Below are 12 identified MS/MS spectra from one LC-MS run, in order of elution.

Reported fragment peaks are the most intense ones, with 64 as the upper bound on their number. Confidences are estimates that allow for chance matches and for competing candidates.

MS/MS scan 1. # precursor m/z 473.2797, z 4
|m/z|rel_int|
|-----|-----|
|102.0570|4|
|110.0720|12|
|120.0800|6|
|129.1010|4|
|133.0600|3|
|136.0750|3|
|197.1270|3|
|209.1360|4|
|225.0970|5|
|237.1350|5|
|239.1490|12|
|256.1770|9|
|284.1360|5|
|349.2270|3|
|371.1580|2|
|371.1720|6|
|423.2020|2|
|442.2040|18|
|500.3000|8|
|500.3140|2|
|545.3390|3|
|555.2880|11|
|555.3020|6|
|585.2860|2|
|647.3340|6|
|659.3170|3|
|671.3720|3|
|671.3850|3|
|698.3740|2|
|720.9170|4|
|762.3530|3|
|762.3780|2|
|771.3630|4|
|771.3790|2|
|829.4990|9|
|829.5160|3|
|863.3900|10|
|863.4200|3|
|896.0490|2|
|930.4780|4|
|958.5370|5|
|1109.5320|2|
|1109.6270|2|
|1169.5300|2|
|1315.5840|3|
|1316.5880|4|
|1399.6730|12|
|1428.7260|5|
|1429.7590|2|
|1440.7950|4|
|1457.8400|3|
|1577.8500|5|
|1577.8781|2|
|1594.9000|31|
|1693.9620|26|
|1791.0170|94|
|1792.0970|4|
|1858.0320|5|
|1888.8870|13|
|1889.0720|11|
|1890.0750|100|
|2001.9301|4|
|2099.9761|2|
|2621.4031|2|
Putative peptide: VPVHVIRMEQRSGLIR, probability 90%
Peak assignments: {"Imm-E": 102.0570, "Imm-H": 110.0720, "b2": 197.1270, "int. VIRM": 500.3000, "y5": 545.3390, "y11-NH3^2": 671.3720, "y12-NH3^2": 720.9170, "y7": 829.4990, "y8": 958.5370, "y12-NH3": 1440.7950, "y12": 1457.8400, "y13-NH3": 1577.8781, "y13": 1594.9000, "y14": 1693.9620, "y15": 1791.0170, "p": 1890.0750}

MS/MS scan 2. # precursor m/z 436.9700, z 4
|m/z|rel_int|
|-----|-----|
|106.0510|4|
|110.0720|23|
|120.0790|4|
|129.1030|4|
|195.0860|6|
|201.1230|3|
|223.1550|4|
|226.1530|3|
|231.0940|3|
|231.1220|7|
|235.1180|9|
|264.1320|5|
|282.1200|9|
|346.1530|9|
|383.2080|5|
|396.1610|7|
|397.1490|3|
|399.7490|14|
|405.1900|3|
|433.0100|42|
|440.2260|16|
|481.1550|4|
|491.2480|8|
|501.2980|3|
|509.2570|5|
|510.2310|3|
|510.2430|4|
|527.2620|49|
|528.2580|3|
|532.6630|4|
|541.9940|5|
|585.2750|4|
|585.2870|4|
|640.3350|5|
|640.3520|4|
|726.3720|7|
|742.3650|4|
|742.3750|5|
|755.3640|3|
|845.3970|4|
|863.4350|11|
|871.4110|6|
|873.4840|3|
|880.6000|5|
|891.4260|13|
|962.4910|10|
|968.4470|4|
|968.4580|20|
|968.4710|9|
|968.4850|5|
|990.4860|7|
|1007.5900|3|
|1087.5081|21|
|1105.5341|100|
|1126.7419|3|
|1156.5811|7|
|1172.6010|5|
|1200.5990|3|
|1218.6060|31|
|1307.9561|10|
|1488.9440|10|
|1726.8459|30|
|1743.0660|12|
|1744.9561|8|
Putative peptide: HPEHRSFVDLSGHNL, probability 99%
Peak assignments: {"Imm-H": 110.0720, "Imm-F": 120.0790, "int. GH": 195.0860, "int. LS": 201.1230, "b2": 235.1180, "y5^2": 264.1320, "int. SGH": 282.1200, "b3-H2O": 346.1530, "y3": 383.2080, "int. SGHN": 396.1610, "y4": 440.2260, "y5-H2O": 509.2570, "y5-NH3": 510.2310, "int. EHRS": 510.2430, "y5": 527.2620, "y5 13C": 528.2580, "y6": 640.3350, "b6-H2O": 726.3720, "y7": 755.3640, "a7": 863.4350, "b7": 891.4260, "a8": 962.4910, "b8": 990.4860, "b9-H2O": 1087.5081, "b9": 1105.5341, "b10-H2O": 1200.5990, "b10": 1218.6060}

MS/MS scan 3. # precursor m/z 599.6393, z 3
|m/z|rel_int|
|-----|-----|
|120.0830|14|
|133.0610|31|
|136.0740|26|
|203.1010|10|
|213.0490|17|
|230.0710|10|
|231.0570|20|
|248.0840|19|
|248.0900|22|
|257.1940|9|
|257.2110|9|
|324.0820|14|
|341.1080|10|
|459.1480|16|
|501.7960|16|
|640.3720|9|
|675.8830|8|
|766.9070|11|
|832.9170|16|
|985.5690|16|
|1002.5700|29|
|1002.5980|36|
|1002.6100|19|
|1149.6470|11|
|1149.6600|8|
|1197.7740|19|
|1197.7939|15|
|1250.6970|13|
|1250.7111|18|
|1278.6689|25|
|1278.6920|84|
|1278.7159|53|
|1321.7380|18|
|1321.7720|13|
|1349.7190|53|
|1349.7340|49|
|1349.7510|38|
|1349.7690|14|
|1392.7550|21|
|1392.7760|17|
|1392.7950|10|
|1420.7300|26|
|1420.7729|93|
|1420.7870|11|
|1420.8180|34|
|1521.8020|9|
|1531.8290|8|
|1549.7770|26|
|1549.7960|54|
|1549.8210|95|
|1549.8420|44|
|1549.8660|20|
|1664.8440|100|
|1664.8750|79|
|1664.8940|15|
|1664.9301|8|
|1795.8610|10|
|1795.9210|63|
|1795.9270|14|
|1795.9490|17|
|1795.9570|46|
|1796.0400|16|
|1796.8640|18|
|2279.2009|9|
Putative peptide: RKVRAIYDFEAAEDN, probability 99%
Peak assignments: {"Imm-F": 120.0830, "y1": 133.0610, "Imm-Y": 136.0740, "y2-H2O": 230.0710, "y2-NH3": 231.0570, "y2": 248.0900, "a2": 257.2110, "b8^2": 501.7960, "b13-NH3^2": 766.9070, "b14^2": 832.9170, "b8-NH3": 985.5690, "b8": 1002.5980, "b9": 1149.6470, "a10": 1250.6970, "b10": 1278.6920, "a11": 1321.7380, "b11": 1349.7340, "a12": 1392.7760, "b12": 1420.7729, "a13": 1521.8020, "b13-H2O": 1531.8290, "b13": 1549.8210, "b14": 1664.8440}

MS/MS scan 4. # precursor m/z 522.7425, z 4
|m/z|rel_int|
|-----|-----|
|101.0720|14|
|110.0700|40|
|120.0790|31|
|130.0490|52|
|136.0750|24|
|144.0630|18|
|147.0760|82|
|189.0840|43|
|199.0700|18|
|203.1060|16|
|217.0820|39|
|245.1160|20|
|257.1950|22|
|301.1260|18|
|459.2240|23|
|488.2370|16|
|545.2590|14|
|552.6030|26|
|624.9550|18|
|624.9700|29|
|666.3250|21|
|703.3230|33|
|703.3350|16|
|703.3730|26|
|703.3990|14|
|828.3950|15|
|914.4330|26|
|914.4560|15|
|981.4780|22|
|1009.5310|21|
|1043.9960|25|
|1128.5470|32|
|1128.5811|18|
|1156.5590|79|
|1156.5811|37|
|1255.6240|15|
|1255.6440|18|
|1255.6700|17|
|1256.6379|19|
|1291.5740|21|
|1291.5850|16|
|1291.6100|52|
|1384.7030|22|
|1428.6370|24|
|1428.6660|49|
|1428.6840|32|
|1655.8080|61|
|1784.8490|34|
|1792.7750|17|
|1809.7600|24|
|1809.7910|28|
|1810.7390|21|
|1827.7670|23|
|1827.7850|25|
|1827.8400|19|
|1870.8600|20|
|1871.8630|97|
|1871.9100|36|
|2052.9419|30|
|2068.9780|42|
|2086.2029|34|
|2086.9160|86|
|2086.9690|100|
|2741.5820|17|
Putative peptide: DTSEGAVHYFYDESGVRR, probability 90%
Peak assignments: {"Imm-H": 110.0700, "Imm-F": 120.0790, "Imm-Y": 136.0750, "a2": 189.0840, "b2-H2O": 199.0700, "b2": 217.0820, "y14^3": 552.6030, "y14^2": 828.3950, "y8": 981.4780, "y9": 1128.5470, "y10": 1291.6100, "y11": 1428.6660, "y14": 1655.8080, "y15": 1784.8490, "y16": 1871.8630}

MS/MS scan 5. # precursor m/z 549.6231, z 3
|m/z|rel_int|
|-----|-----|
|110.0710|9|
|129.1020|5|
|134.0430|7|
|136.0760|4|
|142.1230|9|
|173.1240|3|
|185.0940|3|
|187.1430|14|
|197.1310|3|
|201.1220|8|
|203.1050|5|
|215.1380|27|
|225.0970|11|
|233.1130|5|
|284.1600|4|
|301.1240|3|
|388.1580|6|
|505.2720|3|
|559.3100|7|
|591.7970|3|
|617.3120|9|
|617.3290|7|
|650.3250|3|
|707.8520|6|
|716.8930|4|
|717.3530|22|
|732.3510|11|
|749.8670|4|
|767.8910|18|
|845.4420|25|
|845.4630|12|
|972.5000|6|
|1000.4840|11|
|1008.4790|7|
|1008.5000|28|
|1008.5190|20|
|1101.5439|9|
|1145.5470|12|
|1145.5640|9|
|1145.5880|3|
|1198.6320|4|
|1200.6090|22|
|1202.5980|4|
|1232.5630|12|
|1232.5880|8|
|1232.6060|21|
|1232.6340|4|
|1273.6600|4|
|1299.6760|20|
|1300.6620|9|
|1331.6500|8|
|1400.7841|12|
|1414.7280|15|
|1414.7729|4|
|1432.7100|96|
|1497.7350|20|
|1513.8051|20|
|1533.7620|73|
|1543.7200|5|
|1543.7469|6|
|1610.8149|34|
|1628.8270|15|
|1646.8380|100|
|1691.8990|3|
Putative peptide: ITTVSHYLDREVVD, probability 99%
Peak assignments: {"Imm-H": 110.0710, "y1": 134.0430, "Imm-Y": 136.0760, "int. TT-H2O": 185.0940, "a2": 187.1430, "b2-H2O": 197.1310, "int. TV": 201.1220, "int. TT": 203.1050, "b2": 215.1380, "int. SH": 225.0970, "y2": 233.1130, "int. HY": 301.1240, "int. SHY": 388.1580, "y5": 617.3290, "b12^2": 707.8520, "y6": 732.3510, "y7": 845.4420, "y8": 1008.5000, "y9": 1145.5640, "y10": 1232.5880, "y11": 1331.6500, "b12": 1414.7280, "y12": 1432.7100, "b13": 1513.8051, "y13": 1533.7620, "p": 1646.8380}

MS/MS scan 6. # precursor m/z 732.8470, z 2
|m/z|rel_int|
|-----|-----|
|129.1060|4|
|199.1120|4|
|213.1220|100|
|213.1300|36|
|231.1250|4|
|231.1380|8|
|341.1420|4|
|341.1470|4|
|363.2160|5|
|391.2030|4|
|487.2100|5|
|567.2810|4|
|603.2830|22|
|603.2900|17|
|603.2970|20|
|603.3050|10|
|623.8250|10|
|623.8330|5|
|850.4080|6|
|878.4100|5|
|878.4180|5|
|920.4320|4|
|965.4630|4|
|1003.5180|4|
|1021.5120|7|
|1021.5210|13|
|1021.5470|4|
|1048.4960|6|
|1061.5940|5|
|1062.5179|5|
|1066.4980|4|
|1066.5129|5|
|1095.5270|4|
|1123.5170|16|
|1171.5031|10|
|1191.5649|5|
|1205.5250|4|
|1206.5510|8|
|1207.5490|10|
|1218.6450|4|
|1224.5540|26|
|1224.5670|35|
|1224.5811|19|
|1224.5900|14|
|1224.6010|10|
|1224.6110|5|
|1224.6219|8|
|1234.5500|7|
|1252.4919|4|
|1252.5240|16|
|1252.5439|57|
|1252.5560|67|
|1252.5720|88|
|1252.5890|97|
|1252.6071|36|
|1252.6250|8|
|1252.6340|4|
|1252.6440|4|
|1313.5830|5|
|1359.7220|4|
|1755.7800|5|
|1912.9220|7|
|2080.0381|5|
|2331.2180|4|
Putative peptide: RSFPDQFSTGEPP, probability 99%
Peak assignments: {"y2": 213.1220, "int. PDQ": 341.1470, "a3": 363.2160, "b3": 391.2030, "b5": 603.2900, "b7": 878.4180, "b8": 965.4630, "b9-H2O": 1048.4960, "b9": 1066.4980, "a10": 1095.5270, "b10": 1123.5170, "a11": 1224.5670, "b11-H2O": 1234.5500, "b11": 1252.5560}

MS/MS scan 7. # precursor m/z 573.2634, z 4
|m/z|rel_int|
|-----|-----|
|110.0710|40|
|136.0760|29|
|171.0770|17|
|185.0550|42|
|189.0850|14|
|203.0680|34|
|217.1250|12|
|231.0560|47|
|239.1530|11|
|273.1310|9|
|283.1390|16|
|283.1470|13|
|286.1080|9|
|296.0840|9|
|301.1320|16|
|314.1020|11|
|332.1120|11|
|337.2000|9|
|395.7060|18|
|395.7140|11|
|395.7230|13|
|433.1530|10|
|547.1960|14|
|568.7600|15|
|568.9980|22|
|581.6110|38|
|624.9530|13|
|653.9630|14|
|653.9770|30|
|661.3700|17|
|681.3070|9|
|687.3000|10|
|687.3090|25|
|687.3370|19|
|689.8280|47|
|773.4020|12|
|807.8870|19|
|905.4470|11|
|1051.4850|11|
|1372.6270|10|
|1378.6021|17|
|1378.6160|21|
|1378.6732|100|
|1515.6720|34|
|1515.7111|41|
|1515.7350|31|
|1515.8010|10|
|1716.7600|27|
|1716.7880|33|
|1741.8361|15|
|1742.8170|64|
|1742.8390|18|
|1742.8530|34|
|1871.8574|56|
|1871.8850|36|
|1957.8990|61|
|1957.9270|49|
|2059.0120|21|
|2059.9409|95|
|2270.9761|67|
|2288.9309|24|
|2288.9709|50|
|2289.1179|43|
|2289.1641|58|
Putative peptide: DDTSEGAVHYFYDESGVRRS, probability 99%
Peak assignments: {"Imm-H": 110.0710, "Imm-Y": 136.0760, "a2": 203.0680, "b2": 231.0560, "b3-H2O": 314.1020, "b3": 332.1120, "y7^2": 395.7140, "int. DTSE": 433.1530, "p-H2O^4": 568.7600, "p-NH3^4": 568.9980, "y15^3": 581.6110, "y6": 661.3700, "y11-NH3^2": 681.3070, "y18^3": 687.3090, "y11^2": 689.8280, "y7-NH3": 773.4020, "y13^2": 807.8870, "y8": 905.4470, "y9-NH3": 1051.4850, "y11": 1378.6160, "y12": 1515.7111, "y15": 1742.8170, "y16": 1871.8574, "y18": 2059.9409}

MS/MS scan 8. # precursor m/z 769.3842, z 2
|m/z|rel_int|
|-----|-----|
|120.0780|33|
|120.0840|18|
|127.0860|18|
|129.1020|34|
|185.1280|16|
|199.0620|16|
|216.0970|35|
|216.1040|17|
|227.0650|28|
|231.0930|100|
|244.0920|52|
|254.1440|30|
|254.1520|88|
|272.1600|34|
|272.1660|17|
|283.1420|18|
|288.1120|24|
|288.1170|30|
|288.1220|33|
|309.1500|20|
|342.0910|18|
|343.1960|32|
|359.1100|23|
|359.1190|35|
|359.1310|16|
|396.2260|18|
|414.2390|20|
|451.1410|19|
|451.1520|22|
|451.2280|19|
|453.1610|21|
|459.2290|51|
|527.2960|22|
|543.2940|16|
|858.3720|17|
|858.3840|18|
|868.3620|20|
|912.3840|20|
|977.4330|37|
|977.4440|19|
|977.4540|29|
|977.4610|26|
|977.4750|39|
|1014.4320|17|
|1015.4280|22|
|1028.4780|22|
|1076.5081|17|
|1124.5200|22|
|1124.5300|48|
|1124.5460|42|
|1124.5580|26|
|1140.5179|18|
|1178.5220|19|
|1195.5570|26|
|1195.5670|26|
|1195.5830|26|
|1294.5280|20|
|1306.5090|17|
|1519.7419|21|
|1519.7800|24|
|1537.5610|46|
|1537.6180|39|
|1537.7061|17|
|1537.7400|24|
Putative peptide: GTLAAFGDLNSDKQT, probability 90%
Peak assignments: {"b3-H2O": 254.1520, "b3": 272.1600, "b4": 343.1960, "b5-H2O": 396.2260, "b6-H2O": 543.2940, "y9": 977.4540, "y10": 1124.5200, "y11-NH3": 1178.5220, "y11": 1195.5570, "p": 1537.7400}

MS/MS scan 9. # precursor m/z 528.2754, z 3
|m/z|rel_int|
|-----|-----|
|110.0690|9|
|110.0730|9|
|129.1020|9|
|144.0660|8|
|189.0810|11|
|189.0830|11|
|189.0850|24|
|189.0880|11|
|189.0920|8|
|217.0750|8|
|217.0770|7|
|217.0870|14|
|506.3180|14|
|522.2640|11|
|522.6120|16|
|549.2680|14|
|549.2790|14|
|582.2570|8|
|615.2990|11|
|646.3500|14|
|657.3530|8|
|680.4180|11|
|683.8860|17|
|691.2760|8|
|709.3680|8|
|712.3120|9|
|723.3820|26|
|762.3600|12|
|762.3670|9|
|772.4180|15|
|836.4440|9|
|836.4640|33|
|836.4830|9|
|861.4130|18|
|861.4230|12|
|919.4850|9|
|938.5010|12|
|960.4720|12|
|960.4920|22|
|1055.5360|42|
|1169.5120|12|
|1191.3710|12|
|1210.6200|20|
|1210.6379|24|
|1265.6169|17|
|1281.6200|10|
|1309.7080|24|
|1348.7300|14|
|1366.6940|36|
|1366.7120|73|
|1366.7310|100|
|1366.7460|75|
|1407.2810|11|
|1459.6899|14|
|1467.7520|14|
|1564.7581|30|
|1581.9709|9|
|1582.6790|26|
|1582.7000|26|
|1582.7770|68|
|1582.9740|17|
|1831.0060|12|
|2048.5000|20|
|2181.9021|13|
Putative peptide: DTGVIHVVEKEEDL, probability 99%
Peak assignments: {"Imm-H": 110.0730, "a2": 189.0880, "b2": 217.0770, "p-H2O^3": 522.2640, "p-NH3^3": 522.6120, "y9^2": 549.2790, "y5-H2O": 615.2990, "y11-H2O^2": 646.3500, "y12^2": 683.8860, "y6": 762.3600, "y7": 861.4230, "y8": 960.4920, "y10": 1210.6379, "y11": 1309.7080, "y12-H2O": 1348.7300, "y12": 1366.7120, "y13": 1467.7520}

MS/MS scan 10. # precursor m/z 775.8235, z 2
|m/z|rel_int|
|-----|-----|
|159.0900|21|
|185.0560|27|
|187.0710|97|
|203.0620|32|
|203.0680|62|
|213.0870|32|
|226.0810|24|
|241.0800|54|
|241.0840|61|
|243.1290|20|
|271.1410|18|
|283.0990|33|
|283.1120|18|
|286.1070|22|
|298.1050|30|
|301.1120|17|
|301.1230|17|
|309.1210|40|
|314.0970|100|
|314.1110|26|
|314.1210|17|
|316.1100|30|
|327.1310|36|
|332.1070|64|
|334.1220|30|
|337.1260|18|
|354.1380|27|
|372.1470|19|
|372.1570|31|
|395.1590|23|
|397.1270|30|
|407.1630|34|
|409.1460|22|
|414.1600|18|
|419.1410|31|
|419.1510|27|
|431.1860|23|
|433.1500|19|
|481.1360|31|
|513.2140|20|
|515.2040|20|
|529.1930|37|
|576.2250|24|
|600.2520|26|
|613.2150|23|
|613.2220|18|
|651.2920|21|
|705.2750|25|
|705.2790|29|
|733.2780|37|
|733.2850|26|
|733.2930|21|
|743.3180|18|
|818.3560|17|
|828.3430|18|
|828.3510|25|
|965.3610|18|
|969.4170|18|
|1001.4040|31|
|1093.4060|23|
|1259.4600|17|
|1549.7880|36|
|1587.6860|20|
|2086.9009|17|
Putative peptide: DSESQWLENGAEEG, probability 99%
Peak assignments: {"Imm-W": 159.0900, "b2-H2O": 185.0560, "y2-H2O": 187.0710, "b2": 203.0680, "int. ENG-H2O": 283.0990, "int. ENG": 301.1120, "b3-H2O": 314.0970, "y3-H2O": 316.1100, "b3": 332.1070, "y3": 334.1220, "int. ENGA": 372.1470, "b4": 419.1410, "b5-H2O": 529.1930, "y6": 576.2250, "y7": 705.2750, "a6": 705.2790, "b6": 733.2780, "y8": 818.3560, "b7-H2O": 828.3510}

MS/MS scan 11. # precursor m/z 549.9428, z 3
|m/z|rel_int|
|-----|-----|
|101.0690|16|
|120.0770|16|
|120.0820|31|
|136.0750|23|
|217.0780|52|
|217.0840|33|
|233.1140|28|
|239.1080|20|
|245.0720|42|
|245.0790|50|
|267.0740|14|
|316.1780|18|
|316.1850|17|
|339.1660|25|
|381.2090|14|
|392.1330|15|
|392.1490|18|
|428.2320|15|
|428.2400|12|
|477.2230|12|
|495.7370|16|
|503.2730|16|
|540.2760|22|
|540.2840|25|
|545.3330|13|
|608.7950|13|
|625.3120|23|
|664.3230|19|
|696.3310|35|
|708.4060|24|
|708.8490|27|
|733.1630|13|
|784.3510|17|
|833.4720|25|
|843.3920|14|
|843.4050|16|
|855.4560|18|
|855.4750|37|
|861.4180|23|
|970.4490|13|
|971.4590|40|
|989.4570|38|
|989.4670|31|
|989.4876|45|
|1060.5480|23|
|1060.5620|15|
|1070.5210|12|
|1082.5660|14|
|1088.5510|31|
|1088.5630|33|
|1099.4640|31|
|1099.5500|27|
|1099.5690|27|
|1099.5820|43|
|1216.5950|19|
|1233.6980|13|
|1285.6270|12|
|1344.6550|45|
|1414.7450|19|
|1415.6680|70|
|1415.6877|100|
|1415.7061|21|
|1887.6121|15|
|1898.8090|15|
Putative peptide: EEDLRAFQVQQAVD, probability 90%
Peak assignments: {"Imm-Q": 101.0690, "Imm-F": 120.0820, "y2": 233.1140, "int. RAFQ": 503.2730, "b10^2": 608.7950, "b11-NH3^2": 664.3230, "b6-H2O": 696.3310, "b7-H2O": 843.4050, "b7": 861.4180, "b8-H2O": 971.4590, "b8": 989.4670, "a9": 1060.5480, "b9-H2O": 1070.5210, "b9": 1088.5510, "b10": 1216.5950, "b11": 1344.6550, "b12": 1415.6877}

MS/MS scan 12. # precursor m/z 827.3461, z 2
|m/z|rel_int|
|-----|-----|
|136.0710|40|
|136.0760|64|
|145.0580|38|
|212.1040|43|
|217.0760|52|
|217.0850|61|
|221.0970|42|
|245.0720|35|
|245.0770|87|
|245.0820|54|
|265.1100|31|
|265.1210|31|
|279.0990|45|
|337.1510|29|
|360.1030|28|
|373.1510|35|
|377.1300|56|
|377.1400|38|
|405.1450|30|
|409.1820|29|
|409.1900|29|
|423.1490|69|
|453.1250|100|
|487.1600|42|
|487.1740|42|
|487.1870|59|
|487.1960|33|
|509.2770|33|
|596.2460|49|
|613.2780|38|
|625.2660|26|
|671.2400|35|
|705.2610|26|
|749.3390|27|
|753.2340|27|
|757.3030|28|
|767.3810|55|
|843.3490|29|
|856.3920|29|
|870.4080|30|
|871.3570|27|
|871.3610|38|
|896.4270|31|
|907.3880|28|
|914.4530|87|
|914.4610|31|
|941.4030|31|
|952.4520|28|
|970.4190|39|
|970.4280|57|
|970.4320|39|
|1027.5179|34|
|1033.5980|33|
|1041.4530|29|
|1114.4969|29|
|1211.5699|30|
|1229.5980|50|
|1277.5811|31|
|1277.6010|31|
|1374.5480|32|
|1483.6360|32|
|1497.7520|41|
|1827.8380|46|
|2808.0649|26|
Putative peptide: NPASGWEEVSGYDEN, probability 90%
Peak assignments: {"Imm-Y": 136.0760, "b2": 212.1040, "y2-NH3": 245.0770, "b3-H2O": 265.1210, "y3-NH3": 360.1030, "int. GWE": 373.1510, "y3": 377.1300, "b5-H2O": 409.1820, "int. SGYD": 423.1490, "b6-NH3": 596.2460, "b6": 613.2780, "b8": 871.3570, "b9-H2O": 952.4520, "b9": 970.4280, "b11": 1114.4969, "b12": 1277.5811, "b13-H2O": 1374.5480}

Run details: This sample is of Homo sapiens origin. Sample conditions: run type: fraction series; strain: IHW09061; material: HLA-homozygous B lymphoblastoid cells; medium: RPMI with 15% fetal bovine serum and sodium pyruvate; extract: HLA-DQ-bound peptides (SPVL3 antibody affinity eluate); fraction: RP-HPLC fraction 20. These are peptides measured without any protease digest. The peptides were measured on TripleTOF 5600.